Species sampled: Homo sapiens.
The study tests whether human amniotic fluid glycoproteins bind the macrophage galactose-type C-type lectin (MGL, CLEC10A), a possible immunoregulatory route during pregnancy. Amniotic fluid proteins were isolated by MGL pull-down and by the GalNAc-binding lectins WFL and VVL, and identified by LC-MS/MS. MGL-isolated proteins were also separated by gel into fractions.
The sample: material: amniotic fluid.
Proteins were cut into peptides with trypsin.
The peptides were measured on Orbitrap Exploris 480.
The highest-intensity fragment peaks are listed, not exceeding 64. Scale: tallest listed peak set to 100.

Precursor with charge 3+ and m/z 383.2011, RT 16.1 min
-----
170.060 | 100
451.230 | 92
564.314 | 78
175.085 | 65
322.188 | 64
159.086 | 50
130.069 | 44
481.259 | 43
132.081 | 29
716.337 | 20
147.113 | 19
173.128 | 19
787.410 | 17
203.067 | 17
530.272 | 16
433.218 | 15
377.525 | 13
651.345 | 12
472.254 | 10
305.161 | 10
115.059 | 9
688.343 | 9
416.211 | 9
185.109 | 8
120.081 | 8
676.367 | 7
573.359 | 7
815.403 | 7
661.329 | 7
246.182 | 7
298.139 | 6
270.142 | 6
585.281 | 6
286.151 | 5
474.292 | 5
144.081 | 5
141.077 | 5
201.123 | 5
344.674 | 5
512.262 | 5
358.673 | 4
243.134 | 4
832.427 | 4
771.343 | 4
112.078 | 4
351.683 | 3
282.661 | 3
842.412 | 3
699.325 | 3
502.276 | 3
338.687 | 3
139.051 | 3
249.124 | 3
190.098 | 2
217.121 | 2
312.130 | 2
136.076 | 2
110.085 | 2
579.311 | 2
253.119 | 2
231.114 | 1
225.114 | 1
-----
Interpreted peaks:
- 147.113: y1 +K
- 246.182: y2 +V
- 579.311: y4 +FE[+57.0215]
- 676.367: y5 +P
- 338.687: y5^2
- 481.259: y7^2 +ER
- 472.254: y7-H2O^2
- 699.325: b5-NH3
- 377.525: prec-NH3^3
- 120.081: immonium F
Rank 1: WERPFE[+57.0215]VK
Est. probability: 0.40
Not ruled out: other 0.60